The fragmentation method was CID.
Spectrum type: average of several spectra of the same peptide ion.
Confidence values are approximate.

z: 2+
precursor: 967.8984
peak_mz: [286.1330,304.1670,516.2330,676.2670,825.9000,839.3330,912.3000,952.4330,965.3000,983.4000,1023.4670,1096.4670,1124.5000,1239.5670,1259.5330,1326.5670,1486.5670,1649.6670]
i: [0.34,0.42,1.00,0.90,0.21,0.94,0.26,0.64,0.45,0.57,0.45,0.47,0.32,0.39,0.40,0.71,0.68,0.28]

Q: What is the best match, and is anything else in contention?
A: GDIYC[Carbamidomethyl]SDTALYC[Carbamidomethyl]PDER
Probability correct: 99%

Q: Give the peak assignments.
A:
516.2330 y4
839.3330 y6
676.2670 y5
1326.5670 y11
1486.5670 y12
952.4330 y7
983.4000 b9
1096.4670 b10
1023.4670 y8
304.1670 y2
1259.5330 b11
1239.5670 y10
286.1330 b3
1124.5000 y9
1649.6670 y13

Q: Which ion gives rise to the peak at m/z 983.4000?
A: mz=983.4000; ion=b9; description=the first 9 residues (GDIYCSDTA), charge 1+

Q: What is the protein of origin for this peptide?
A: Brain-enriched guanylate kinase-associated protein (Begain, O88881), residues 243 to 258.